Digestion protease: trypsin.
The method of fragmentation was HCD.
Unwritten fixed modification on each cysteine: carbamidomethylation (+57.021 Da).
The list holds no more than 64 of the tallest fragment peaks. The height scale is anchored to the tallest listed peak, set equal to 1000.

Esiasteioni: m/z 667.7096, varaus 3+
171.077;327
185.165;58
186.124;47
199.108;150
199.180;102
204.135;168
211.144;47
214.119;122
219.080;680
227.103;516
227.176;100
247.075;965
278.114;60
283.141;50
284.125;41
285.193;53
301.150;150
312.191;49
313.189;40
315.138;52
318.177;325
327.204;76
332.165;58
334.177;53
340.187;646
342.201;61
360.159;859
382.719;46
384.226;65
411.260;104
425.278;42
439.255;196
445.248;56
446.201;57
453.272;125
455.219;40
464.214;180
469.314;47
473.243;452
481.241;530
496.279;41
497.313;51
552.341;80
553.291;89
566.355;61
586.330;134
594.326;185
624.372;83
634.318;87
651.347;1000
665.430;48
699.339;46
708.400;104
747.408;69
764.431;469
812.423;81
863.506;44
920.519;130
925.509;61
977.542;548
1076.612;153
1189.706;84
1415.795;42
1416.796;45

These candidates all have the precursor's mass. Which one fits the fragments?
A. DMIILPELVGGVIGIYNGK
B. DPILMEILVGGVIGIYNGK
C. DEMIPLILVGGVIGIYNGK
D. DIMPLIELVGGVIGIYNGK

A, sequence DMIILPELVGGVIGIYNGK. b and y ions with a match: 20 for A, 16 for B, 15 for C and 15 for D.

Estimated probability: 99%
Assignments:
ion	m/z
y(2)-H2O	186.124
PE-CO internal	199.108
II-CO internal	199.180
y(2)	204.135
LP internal	211.144
VGG internal	214.119
a(2)	219.080
PE internal	227.103
II internal	227.176
b(2)	247.075
YN internal	278.114
y(3)-NH3	301.150
VGGV internal	313.189
y(3)	318.177
LVGG internal	327.204
a(3)	332.165
GIY internal	334.177
LPE internal	340.187
ELV internal	342.201
b(3)	360.159
y(7)++	382.719
PELV internal	439.255
a(4)	445.248
ILPE internal	453.272
y(4)-NH3	464.214
b(4)	473.243
y(4)	481.241
PELVG internal	496.279
b(5)	586.330
y(5)	594.326
y(6)-NH3	634.318
y(6)	651.347
y(14)++	708.400
y(7)-NH3	747.408
y(7)	764.431
b(7)	812.423
y(8)	863.506
y(9)	920.519
b(8)	925.509
y(10)	977.542
y(11)	1076.612
y(12)	1189.706
y(14)	1415.795
y(14) iso1	1416.796